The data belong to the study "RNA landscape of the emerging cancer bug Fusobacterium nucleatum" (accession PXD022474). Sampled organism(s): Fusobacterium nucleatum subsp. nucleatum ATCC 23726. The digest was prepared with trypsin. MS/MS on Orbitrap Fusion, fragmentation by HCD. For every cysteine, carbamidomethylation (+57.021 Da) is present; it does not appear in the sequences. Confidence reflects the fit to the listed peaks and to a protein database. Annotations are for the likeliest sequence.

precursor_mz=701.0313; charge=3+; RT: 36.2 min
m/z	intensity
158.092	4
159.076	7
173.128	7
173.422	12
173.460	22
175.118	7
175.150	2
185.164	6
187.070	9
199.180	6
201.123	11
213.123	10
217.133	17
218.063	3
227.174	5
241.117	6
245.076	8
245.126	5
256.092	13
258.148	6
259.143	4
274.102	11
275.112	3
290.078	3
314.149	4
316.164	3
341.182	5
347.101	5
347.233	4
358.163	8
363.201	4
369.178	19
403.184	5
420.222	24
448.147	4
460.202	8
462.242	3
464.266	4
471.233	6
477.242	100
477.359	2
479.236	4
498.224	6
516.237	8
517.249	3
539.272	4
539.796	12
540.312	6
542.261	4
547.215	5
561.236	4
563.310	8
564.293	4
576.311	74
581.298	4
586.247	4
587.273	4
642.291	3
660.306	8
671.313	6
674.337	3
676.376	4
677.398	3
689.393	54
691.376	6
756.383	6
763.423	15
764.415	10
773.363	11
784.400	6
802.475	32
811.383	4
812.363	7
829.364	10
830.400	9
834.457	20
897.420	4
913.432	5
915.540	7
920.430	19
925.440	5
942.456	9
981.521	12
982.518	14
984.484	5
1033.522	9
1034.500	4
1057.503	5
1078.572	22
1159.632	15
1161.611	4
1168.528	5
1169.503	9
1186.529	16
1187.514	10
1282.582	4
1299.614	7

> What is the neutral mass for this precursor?
2100.072 Da, i.e. (m/z − 1.00728) × 3.

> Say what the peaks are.
y1 at 175.118, y3 at 363.201, y4 at 420.222, y5 at 477.242, y6 at 576.311, y7 at 689.393, y8 at 802.475, y11 at 1159.632, b2 at 187.070, b3 at 274.102, b5 at 516.237, b6 at 587.273, b8 at 829.364, b9 at 942.456, b11 at 1186.529, b12 at 1299.614, y1-NH3 at 158.092, y2-NH3 at 259.143, b3-H2O at 256.092, b4-H2O at 369.178, b5-H2O at 498.224, b9-NH3 at 925.440, b11-H2O at 1168.528, b11-NH3 at 1169.503, b12-NH3 at 1282.582, a2 at 159.076, int. SL-CO at 173.128, int. IL-CO at 199.180, int. SL at 201.123, int. IL at 227.174, int. DE at 245.076, int. ANQ at 314.149, int. IDE at 358.163

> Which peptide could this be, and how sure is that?
DASLEANQIDEILLVGGSTR
Probability correct: 0.99
Alternatives: none